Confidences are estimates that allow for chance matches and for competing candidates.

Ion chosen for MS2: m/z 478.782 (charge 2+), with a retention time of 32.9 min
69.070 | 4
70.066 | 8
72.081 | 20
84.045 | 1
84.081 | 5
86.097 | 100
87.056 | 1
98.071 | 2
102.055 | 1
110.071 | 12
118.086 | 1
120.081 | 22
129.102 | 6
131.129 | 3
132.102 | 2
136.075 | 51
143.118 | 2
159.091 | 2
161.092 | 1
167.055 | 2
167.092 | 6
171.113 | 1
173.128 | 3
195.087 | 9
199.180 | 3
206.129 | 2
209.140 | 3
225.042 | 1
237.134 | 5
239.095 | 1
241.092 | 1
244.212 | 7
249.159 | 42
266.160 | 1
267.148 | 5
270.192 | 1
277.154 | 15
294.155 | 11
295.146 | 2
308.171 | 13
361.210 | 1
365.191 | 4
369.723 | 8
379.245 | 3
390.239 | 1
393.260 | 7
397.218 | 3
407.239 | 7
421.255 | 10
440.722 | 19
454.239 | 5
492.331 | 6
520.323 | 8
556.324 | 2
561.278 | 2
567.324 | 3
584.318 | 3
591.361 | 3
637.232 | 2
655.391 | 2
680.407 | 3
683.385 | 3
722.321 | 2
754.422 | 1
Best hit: IYLIGHVAA - strong, 90%
PTMs: none | Theoretical neutral mass: 955.5491 Da | Share of listed intensity explained: 67% | Backbone bonds with an ion: 5 of 8 | Protein match: F-box only protein 8 (FBXO8, Q9NRD0) | Neutral mass: 955.549 Da
Identified fragments:
mz,ion
72.081,V immonium
86.097,L/I immonium
110.071,H immonium
136.075,Y immonium
143.118,internal IG-CO
161.092,y2
167.092,internal GH-CO
171.113,internal IG
195.087,internal GH
209.140,internal HV-CO
237.134,internal HV
249.159,a2
277.154,b2
294.155,internal GHV
308.171,internal IGH
365.191,internal GHVA
390.239,b3
397.218,y4
407.239,internal IGHV
421.255,internal LIGH
454.239,y5
567.324,y6
680.407,y7

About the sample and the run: The sample was sourced from Homo sapiens. These are peptides measured without any protease digest. For these measurements the instrument was Q Exactive HF.